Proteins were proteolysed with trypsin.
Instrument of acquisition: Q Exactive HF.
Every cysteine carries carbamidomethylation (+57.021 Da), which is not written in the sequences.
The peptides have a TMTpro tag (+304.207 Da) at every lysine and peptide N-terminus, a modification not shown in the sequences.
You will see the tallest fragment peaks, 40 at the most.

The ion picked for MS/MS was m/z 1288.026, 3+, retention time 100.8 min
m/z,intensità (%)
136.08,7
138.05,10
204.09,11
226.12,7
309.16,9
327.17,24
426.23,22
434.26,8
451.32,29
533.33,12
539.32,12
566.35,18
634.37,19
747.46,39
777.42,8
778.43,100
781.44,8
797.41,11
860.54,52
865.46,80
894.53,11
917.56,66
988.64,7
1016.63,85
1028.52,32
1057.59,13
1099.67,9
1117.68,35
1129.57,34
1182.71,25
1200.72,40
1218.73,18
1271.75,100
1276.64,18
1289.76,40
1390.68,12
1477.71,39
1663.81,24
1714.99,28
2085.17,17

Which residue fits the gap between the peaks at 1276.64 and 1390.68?
The observed gap, 114.04, agrees with the residue mass of asparagine (N), 114.04.

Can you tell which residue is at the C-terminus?
It is lysine (K).

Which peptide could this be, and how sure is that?
EVTILGVTTAPTQVLSNGISVSNFTYSPDDK
Chance of being right: 99%
Could also be: n/a

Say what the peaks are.
* 778.43 = y4
* 1271.75 = b10-H2O
* 1016.63 = b7
* 865.46 = y5
* 917.56 = b6
* 860.54 = b5
* 1289.76 = b10
* 1200.72 = b9-H2O
* 1477.71 = y10
* 747.46 = b4
* 1117.68 = b8
* 1129.57 = y7
* 1028.52 = y6
* 451.32 = y1
* 1714.99 = b14
* 327.17 = internal PTQ
* 1663.81 = y12
* 426.23 = internal PTQV
* 634.37 = b3
* 1276.64 = y8
* 566.35 = y2
* 1218.73 = b9
* 533.33 = b2
* 1390.68 = y9
* 539.32 = internal PTQVL
* 309.16 = internal PTQ-H2O
* 1099.67 = b8-H2O
* 434.26 = b1
* 136.08 = imm. Y
* 988.64 = a7